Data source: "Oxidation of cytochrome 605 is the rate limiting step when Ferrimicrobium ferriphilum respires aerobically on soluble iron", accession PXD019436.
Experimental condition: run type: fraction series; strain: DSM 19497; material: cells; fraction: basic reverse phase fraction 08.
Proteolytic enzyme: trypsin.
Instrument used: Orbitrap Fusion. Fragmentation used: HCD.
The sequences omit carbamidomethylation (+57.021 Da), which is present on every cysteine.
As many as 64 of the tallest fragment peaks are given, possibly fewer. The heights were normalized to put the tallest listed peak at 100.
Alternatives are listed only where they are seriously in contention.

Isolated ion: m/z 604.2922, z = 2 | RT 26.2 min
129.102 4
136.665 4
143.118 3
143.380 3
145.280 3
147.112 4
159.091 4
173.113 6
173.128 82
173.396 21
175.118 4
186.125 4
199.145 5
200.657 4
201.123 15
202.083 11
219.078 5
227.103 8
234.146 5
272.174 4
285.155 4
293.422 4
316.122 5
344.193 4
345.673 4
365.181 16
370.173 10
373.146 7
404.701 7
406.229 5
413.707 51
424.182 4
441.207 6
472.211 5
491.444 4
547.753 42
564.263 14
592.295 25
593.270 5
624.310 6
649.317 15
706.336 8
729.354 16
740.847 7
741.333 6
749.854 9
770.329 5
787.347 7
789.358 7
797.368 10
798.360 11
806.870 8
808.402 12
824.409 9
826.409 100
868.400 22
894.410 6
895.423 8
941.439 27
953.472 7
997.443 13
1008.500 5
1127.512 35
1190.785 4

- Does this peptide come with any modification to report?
  No modifications to list.

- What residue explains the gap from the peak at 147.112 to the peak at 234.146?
  Taking the difference yields 87.034, in agreement with serine (S), residue mass 87.032.

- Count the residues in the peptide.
  The peptide has 13 residues.

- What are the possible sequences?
  LPEAGGFGGGMSK (confidence 98%)

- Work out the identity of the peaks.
  y1-H2O = 129.102, y1 = 147.112, y2 = 234.146, y3 = 365.181, y12 2+ = 547.753, b8 = 729.354, y9 = 797.368, y10 = 868.400, y11 = 997.443

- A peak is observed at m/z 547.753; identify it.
  That peak, m/z 547.753, is y12 2+: the last 12 residues (PEAGGFGGGMSK), charge 2+.